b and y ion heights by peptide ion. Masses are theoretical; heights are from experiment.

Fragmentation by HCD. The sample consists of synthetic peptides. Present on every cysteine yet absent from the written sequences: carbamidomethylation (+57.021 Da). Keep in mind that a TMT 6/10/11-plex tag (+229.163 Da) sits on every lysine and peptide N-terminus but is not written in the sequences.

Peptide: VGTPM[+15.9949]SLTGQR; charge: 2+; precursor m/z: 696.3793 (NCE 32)
175.119  540 = y1, 303.178  50 = y2, 329.239  840 = b1, 360.199  170 = y3, 386.260  280 = b2
453.229  90 = y8(2+), 461.247  90 = y4, 487.308  1000 = b3, 574.331  150 = y5, 661.363  140 = y6
731.396  80 = b5, 818.428  130 = b6, 905.451  390 = y8, 931.512  170 = b7, 1006.499  70 = y9
1032.560  130 = b8, 1063.520  540 = y10, 1089.581  50 = b9, 1217.640  130 = b10

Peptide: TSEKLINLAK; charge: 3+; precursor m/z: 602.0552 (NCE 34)
331.218  110 = b1, 376.276  340 = y1, 418.250  40 = b2, 447.313  450 = y2, 452.779  310 = b4(2+)
509.321  770 = b5(2+), 547.292  140 = b3, 560.397  250 = y3, 565.863  1000 = b6(2+), 622.884  770 = b7(2+)
629.437  270 = y7(2+), 674.440  680 = y4, 679.426  380 = b8(2+), 693.958  50 = y8(2+), 714.945  230 = b9(2+)
737.474  270 = y9(2+), 787.524  220 = y5, 900.608  60 = y6, 1017.634  30 = b5, 1130.719  30 = b6

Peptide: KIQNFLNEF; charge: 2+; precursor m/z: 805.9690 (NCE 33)
166.086  30 = y1, 295.129  20 = y2, 409.172  40 = y3, 471.810  510 = b4(2+), 522.256  10 = y4
545.345  1000 = b5(2+), 587.428  120 = b1, 601.887  680 = b6(2+), 658.908  820 = b7(2+), 700.512  60 = b2
723.429  490 = b8(2+), 828.571  60 = b3, 942.614  90 = b4, 1089.682  80 = b5, 1202.766  50 = b6
1316.809  20 = b7

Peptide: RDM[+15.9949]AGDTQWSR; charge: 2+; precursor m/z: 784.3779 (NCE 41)
175.119  460 = y1, 262.151  100 = y2, 386.271  280 = b1, 446.213  50 = b6(2+), 448.230  70 = y3
501.298  170 = b2, 560.766  20 = b8(2+), 576.289  150 = y4, 677.337  1000 = y5, 792.363  40 = y6
849.385  100 = y7, 891.419  60 = b6, 920.422  250 = y8